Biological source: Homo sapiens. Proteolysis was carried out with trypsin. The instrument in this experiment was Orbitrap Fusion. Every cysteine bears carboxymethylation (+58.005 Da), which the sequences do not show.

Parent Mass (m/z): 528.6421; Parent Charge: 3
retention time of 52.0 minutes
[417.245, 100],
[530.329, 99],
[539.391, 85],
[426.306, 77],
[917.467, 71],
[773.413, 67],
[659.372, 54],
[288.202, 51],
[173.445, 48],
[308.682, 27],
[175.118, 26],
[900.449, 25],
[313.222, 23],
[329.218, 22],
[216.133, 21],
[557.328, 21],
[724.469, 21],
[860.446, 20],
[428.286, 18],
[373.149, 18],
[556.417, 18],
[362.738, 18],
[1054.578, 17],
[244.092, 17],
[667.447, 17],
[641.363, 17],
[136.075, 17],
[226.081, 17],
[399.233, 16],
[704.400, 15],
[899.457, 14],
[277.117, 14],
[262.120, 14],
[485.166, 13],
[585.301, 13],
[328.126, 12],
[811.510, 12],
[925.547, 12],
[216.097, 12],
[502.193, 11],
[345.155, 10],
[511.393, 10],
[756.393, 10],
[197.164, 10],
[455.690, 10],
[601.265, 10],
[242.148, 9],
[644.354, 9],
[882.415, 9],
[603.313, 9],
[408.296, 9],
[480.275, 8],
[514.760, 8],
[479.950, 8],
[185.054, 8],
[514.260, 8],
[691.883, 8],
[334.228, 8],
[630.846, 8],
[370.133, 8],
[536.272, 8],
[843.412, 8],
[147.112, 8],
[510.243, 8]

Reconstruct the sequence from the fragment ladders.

The neutral mass is 1582.904 Da for the 3+ precursor at m/z 528.6421.

Stepping through the y ions from the C-terminus, beginning from water plus a proton (19.018):
y1 175.118: +156.100 = R
y2 288.202: +113.084 = L/I
y3 417.245: +129.043 = E
y4 530.329: +113.084 = L/I
y5 659.372: +129.043 = E
y6 773.413: +114.041 = N
y7 860.446: +87.033 = S
y8 917.467: +57.021 = G
End of the y ladder to MH+: 666.44 = an unassigned stretch

The b series is read from the N-terminus and starts from a proton (1.007):
b(n) 313.222: +312.215 = perhaps R + R
b(n) 426.306: +113.084 = L/I
b(n) 539.391: +113.085 = L/I
b(n) 667.447: +128.056 = Q
b(n) 724.469: +57.022 = G
b(n) 925.547: +201.078 = a gap consistent with N + S
b(n) 1054.578: +129.031 = E

These steps get as far as {312.215}LLQGSNELELR, leaving the gaps open. Leu and Ile weigh the same, so both are written L.

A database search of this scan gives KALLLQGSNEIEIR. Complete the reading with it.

312.215: KAL, 312.216 by calculation
The whole peptide comes to 1582.904 Da, against 1582.904 measured.

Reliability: 0.99
Peaks accounted for:
417.245: y3
530.329: y4
539.391: b5
426.306: b4
917.467: y8
773.413: y6
659.372: y5
288.202: y2
175.118: y1
313.222: b3
724.469: b7
860.446: y7
362.738: b7++
1054.578: b10
244.092: int. NE
667.447: b6
641.363: y5-H2O
226.081: int. NE-H2O
399.233: y3-H2O
899.457: y8-H2O
925.547: b9
216.097: int. NE-CO
511.393: a5
756.393: y6-NH3
242.148: int. LQ
408.296: b4-H2O
514.760: y9-H2O++ isotope
514.260: y9-H2O++
334.228: b6++
843.412: y7-NH3